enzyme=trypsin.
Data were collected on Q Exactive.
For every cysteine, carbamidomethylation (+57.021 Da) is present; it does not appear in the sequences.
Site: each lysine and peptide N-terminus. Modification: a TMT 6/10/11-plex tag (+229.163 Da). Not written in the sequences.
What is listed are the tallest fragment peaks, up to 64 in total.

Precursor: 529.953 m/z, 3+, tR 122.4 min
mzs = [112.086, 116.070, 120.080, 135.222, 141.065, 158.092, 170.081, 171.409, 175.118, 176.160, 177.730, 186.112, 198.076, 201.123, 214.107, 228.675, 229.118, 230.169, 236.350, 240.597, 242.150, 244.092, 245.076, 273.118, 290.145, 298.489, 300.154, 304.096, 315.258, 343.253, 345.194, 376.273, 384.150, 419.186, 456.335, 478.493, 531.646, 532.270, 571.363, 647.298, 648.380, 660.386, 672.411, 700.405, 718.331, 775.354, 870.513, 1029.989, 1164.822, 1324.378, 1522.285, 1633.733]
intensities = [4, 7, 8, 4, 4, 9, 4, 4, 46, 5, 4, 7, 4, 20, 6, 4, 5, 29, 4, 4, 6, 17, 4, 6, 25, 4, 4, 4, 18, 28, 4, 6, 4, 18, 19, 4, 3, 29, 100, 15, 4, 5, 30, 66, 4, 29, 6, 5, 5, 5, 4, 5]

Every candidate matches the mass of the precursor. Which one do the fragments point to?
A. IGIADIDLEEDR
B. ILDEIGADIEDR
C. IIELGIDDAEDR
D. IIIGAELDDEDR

Candidate B. Ion matches (b and y): 4 for A, 12 for B, 5 for C and 5 for D.

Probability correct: 0.99
Marked peaks:
immonium R-NH3	112.086
y1-NH3	158.092
y1	175.118
internal-LD-CO	201.123
internal-LD	229.118
intact tag	230.169
internal-IGA	242.150
internal-GAD	244.092
internal-DE	245.076
y2-NH3	273.118
y2	290.145
internal-EIG	300.154
a1	315.258
b1	343.253
y3	419.186
b2	456.335
y4	532.270
b3	571.363
y5	647.298
a4	672.411
b4	700.405
y6	718.331
y7	775.354
b6	870.513